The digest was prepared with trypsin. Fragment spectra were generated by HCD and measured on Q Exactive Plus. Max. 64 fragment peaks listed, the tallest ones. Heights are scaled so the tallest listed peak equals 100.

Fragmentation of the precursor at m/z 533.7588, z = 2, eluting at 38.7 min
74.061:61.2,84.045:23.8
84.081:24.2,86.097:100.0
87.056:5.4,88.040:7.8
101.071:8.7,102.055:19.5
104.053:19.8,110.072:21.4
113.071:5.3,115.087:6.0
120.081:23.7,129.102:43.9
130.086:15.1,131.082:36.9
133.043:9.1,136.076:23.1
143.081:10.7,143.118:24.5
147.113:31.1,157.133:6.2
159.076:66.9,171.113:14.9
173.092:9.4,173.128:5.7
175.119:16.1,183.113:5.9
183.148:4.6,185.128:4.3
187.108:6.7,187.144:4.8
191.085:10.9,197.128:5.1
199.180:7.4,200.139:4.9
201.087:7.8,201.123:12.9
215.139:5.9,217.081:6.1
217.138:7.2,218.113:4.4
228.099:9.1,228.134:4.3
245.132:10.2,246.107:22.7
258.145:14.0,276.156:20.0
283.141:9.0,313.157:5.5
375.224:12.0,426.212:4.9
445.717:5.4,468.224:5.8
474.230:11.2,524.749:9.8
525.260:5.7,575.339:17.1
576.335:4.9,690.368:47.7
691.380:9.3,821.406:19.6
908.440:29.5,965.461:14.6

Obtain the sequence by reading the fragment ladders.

Given a precursor m/z of 533.7588 and a charge of 2+, the neutral mass equals 1065.503 Da.

In the y series, reading runs from the C-terminus and begins at water plus a proton (19.018):
y1 147.113: +128.095 = K
y2 276.156: +129.043 = E
y3 375.224: +99.068 = V
y5 575.339: +200.115 = tentatively L/I + S, or T + V, order unknown
y6 690.368: +115.029 = D
y7 821.406: +131.038 = M
y8 908.440: +87.034 = S
y9 965.461: +57.021 = G
Difference between MH+ and the last y ion: 101.05 = T

From a start of one proton (1.007), the b ions read from the N-terminal end:
b2 159.076: +158.069 = tentatively A + S, or G + T, order unknown
b3 246.107: +87.031 = S

Result: TGSMD[200.115 Da]VEK, incomplete where a mass is shown.

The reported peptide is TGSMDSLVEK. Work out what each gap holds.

200.115: SL, 200.116 by calculation
The whole peptide comes to 1065.501 Da, against 1065.503 measured.

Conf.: confident, 99%
Marked peaks: {"74.061": "a1", "84.045": "immonium E-H2O", "84.081": "immonium K-NH3", "86.097": "immonium L/I", "88.040": "immonium D", "102.055": "immonium E", "104.053": "immonium M", "129.102": "y1-H2O", "130.086": "y1-NH3", "131.082": "a2", "147.113": "y1", "159.076": "b2", "173.128": "int SL-CO", "183.113": "int SL-H2O", "201.123": "int SL", "218.113": "a3", "228.099": "b3-H2O", "246.107": "b3", "258.145": "y2-H2O", "276.156": "y2", "375.224": "y3", "445.717": "y8-H2O++", "474.230": "y9-H2O++", "524.749": "p-H2O++", "575.339": "y5", "690.368": "y6", "821.406": "y7", "908.440": "y8", "965.461": "y9"}